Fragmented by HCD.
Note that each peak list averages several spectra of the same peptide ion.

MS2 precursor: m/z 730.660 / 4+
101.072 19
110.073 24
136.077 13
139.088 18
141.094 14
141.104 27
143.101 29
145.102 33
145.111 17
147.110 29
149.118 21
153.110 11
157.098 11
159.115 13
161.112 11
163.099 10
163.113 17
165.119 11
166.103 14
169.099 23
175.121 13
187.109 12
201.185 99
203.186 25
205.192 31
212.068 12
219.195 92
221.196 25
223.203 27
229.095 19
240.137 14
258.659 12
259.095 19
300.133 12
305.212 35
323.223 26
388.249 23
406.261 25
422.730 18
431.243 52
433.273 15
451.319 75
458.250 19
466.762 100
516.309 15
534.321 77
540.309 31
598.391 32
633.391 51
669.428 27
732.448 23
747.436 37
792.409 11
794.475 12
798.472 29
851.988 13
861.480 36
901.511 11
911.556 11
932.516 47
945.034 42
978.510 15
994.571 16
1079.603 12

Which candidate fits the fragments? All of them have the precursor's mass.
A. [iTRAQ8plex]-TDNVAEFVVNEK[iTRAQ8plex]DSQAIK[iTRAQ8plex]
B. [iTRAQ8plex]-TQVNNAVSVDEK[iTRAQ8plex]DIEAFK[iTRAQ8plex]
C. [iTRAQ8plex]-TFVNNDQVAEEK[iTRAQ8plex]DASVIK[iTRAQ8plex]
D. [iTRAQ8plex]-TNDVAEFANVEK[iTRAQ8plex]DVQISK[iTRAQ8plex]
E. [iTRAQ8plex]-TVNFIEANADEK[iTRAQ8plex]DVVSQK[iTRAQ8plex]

[iTRAQ8plex]-TQVNNAVSVDEK[iTRAQ8plex]DIEAFK[iTRAQ8plex], candidate B.

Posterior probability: 0.99
Peak labels: 534.32 (b2+); 451.32 (y1+); 633.39 (b3+); 932.52 (b6+); 945.03 (y11++); 747.44 (b4+); 861.48 (b5+); 305.21 (cleaved tag); 598.39 (y2+); 798.47 (y4+); 669.43 (y3+); 406.26 (b1+); 101.07 (Imm-Q); 994.57 (y12++); 516.31 (b2-H2O+); 851.99 (y9++); 300.13 (int. NNA); 794.48 (y8++); 792.41 (int. DEK[iTRAQ8plex]D); 911.56 (y5+); 901.51 (y10++)